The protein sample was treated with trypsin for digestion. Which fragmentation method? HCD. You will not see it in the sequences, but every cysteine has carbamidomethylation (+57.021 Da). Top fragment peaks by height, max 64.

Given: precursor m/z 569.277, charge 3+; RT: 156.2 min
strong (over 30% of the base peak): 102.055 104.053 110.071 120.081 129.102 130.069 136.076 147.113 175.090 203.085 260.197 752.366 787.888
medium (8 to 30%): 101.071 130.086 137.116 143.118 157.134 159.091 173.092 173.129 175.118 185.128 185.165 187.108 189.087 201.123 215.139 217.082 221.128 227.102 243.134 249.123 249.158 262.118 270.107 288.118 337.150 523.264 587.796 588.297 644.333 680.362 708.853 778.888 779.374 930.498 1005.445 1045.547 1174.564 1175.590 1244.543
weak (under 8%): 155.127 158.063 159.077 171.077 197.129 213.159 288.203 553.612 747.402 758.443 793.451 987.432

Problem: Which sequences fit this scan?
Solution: MASEIEDHIYQELK [very high]

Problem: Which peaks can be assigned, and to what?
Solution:
104.05 immonium M
175.09 a2
752.37 y12^2
136.08 immonium Y
787.89 y13^2
203.09 b2
147.11 y1
129.10 y1-H2O
102.06 immonium E
110.07 immonium H
260.20 y2
217.08 SE internal
644.33 y10^2
130.09 y1-NH3
680.36 y5
779.37 y13-NH3^2
189.09 SE-CO internal
243.13 EI internal
101.07 immonium Q
215.14 EI-CO internal
1174.56 y9
778.89 y13-H2O^2
1045.55 y8
930.50 y7
270.11 ASE-H2O internal
588.30 y9^2 M+1
708.85 y11^2
288.12 ASE internal
523.26 y8^2
587.80 y9^2
262.12 a3
793.45 y6
159.08 AS internal

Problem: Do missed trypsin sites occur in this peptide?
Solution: No, none.

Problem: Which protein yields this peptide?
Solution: Transcription elongation factor A protein 3 (TCEA3, O75764), residues 215 to 228.